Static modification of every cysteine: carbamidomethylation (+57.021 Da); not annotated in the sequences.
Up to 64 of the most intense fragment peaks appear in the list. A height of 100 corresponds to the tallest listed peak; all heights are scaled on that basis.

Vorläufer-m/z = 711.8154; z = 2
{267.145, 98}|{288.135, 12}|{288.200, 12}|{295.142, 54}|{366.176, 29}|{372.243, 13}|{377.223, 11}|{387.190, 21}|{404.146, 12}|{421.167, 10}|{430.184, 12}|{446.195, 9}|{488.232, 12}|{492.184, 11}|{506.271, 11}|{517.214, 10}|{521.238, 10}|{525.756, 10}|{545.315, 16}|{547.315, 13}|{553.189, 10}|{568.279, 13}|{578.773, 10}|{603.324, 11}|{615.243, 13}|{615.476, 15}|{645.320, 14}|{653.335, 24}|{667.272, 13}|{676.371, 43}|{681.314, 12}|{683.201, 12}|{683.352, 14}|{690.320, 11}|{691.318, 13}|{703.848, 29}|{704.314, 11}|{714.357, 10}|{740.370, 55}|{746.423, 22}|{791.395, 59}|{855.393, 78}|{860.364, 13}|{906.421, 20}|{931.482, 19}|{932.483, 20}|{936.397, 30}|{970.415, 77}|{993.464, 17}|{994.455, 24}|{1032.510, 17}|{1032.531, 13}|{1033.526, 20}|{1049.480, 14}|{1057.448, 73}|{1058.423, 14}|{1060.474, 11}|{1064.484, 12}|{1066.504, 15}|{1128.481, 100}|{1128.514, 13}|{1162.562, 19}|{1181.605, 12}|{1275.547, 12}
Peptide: FFASDDSFAM(+15.99)IR, confident
PTMs: oxidation on M10; Theoretical neutral mass: 1421.6286 Da; Mass error: -8.6 ppm; Matched intensity: 53%; Backbone bonds with an ion: 9 of 11; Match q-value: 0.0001; Observed mass: 1421.616 Da; Cleavage: one end was not made by the enzyme; Order taken from the database: A9-M10, I11-R12
Annotated peaks: 267.15 = a2; 288.20 = y2; 295.14 = b2; 366.18 = b3; 421.17 = FASD internal; 506.27 = y4; 653.34 = y5; 676.37 = y6-CH4SO; 740.37 = y6; 791.40 = y7-CH4SO; 855.39 = y7; 906.42 = y8-CH4SO; 970.42 = y8; 1057.45 = y9; 1064.48 = y10-CH4SO; 1128.48 = y10; 1275.55 = y11

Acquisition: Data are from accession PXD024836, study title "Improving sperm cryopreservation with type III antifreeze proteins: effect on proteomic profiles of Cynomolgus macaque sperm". Experimental condition: organism: Macaca fascicularis; material: sperm. Peptides were produced with trypsin as the protease. The mass spectrometer was timsTOF Pro.